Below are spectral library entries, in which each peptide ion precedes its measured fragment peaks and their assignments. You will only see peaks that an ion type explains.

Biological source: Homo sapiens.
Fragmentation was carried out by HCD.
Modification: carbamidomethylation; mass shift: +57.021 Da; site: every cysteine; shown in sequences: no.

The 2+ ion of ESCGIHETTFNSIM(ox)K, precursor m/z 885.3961
110.072/31 [Imm-H];120.081/16 [Imm-F];129.103/38 [y1-H2O];130.087/12 [y1-NH3];133.043/14 [Imm-C(cam)];147.113/22 [y1];
230.150/34 [y2-CH4SO];267.109/11 [int(HE)];276.136/13 [y2-H2O];294.149/74 [y2];359.102/8 [b3-H2O];407.233/9 [y3];
416.125/13 [b4-H2O];430.266/8 [y4-CH4SO];434.133/17 [b4];494.265/11 [y4];519.222/14 [a5];547.219/10 [b5];
580.292/11 [y10-CH4SO 2+];612.290/15 [y10 2+];656.285/9 [a6];666.265/7 [b6-H2O];673.276/15 [b12-H2O 2+];682.276/13 [b12 2+];
684.280/21 [b6];777.353/12 [y13 2+];795.309/8 [b7-H2O];813.321/19 [b7];853.397/100 [prec-CH4SO 2+];876.390/34 [prec-H2O 2+];
876.891/47 [prec-NH3 2+];893.468/10 [y8-CH4SO];914.372/9 [b8];957.468/12 [y8];997.409/9 [b9-H2O];1015.414/9 [b9];
1086.509/14 [y9];1162.484/9 [b10];1223.576/27 [y10];1276.521/9 [b11];1345.559/15 [b12-H2O];1346.537/13 [b12-NH3];
1363.566/15 [b12];1458.642/10 [b13-H2O];1459.621/9 [b13-NH3];1476.631/10 [b13];1477.627/10 [b13 isotope]
Probability: 99%